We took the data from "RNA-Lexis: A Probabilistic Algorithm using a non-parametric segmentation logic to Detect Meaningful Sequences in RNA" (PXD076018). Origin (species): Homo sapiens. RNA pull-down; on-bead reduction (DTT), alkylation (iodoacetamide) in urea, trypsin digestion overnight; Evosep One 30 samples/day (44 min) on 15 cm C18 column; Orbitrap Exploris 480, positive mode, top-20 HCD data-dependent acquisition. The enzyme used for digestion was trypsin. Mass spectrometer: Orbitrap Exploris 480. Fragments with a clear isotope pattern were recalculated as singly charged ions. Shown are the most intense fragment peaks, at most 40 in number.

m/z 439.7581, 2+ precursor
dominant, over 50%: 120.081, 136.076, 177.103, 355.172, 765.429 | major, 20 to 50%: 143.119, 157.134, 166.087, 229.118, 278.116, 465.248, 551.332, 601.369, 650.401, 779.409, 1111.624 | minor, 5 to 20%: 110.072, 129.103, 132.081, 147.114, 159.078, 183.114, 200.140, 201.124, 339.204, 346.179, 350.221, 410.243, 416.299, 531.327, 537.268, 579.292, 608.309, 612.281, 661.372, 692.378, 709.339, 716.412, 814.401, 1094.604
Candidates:
#1 IDYAKLR, 85%
#2 anything else, 15%
Modifications: none | Formula: C40H67N11O11 | Precursor error: -0.6 ppm | Precursor neutral mass: 877.502 Da
Peaks accounted for:
| m/z | ion |
|---|---|
| 765.429 | y6 |
| 136.076 | imm. Y |
| 650.401 | y5 |
| 229.118 | b2 |
| 201.124 | a2 |
| 416.299 | y3 |